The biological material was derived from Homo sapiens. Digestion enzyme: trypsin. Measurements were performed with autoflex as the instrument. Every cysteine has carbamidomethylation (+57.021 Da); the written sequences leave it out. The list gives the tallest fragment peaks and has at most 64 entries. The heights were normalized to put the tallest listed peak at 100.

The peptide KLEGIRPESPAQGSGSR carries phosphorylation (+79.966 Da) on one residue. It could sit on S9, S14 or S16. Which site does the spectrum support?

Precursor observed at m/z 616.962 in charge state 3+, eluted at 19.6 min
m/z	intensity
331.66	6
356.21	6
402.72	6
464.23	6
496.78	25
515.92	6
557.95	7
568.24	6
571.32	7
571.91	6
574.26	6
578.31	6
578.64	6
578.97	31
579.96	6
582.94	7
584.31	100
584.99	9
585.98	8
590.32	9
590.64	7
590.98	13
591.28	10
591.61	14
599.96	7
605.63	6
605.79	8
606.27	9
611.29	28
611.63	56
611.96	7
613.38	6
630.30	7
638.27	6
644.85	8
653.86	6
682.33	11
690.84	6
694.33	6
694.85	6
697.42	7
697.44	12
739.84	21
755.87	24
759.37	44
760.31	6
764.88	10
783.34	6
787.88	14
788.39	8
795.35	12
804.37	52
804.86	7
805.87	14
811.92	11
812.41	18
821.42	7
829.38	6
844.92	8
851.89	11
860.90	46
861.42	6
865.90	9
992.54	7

S9 accounts for y7²⁺ at 331.66, y6 at 591.28 and y8 at 759.37, which S14 cannot do. The observation of y7²⁺ at 331.66, y6 at 591.28 and y8 at 759.37 is consistent with S9 and inconsistent with S16. The peptide is KLEGIRPES[+79.9663]PAQGSGSR; the site is S9.

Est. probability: 0.99
Explained peaks:
331.66	y7²⁺
496.78	b9-H3PO4²⁺
568.24	y11-NH3²⁺
574.26	y6-NH3
584.31	parent-H3PO4³⁺
591.28	y6
605.79	y12-H3PO4²⁺
611.29	parent-NH3³⁺
611.63	parent-NH3³⁺ iso1
644.85	b12-H3PO4²⁺
690.84	y14-H3PO4²⁺
697.44	b6
739.84	y14²⁺
759.37	y8
795.35	y15-H2O²⁺
804.37	y15²⁺
811.92	y16-H3PO4²⁺
829.38	b16-NH3²⁺
851.89	y16-H2O²⁺
860.90	y16²⁺
992.54	b9-H3PO4